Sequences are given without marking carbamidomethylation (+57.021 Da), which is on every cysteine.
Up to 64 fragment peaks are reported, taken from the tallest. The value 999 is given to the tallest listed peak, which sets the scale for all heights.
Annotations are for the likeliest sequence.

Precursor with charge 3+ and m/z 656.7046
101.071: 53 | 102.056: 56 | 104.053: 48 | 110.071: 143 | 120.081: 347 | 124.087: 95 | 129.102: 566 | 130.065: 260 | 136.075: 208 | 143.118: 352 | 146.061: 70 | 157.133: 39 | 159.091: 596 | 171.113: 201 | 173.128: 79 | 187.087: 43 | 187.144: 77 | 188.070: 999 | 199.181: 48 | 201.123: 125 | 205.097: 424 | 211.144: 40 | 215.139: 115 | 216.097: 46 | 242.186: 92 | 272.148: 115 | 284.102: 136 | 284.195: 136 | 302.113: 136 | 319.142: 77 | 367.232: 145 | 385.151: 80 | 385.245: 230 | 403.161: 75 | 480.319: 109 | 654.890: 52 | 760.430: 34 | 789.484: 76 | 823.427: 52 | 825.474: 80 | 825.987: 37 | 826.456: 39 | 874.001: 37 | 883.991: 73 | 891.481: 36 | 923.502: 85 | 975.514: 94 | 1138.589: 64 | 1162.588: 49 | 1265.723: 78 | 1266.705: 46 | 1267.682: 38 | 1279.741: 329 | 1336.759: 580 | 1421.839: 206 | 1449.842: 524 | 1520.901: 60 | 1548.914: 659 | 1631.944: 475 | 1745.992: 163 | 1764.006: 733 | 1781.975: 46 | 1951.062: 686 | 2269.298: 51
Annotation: immonium E = 102.056; immonium H = 110.071; immonium Y = 136.075; a2 = 143.118; immonium W = 159.091; b2 = 171.113; y1-H2O = 187.087; internal-LT-CO = 187.144; y1 = 205.097; internal-PI = 211.144; internal-LT = 215.139; internal-TN = 216.097; internal-LK = 242.186; b3 = 284.195; y2-NH3 = 302.113; y2 = 319.142; b4-H2O = 367.232; b4 = 385.245; y3-NH3 = 403.161; b5-H2O = 480.319; b7 = 789.484; y10-NH3 = 1162.588; b11 = 1265.723; b14 = 1548.914; b15-H2O = 1631.944; b16-H2O = 1745.992; b16 = 1764.006
Best match: GILTLKYPIEHGIITNW - 99%
Error: +2.0 ppm
Cleavages seen: 8 of 16
Neutral mass: 1967.092 Da
Order taken from the database: G1-I2, L5-Y7, P8-H11, G12-I14

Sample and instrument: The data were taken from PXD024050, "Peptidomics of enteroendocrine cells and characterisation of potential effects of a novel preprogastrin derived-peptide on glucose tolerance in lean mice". Species of origin: Mus musculus. The peptides under study were measured in the absence of a protease digestion step. The spectra were recorded on Q Exactive.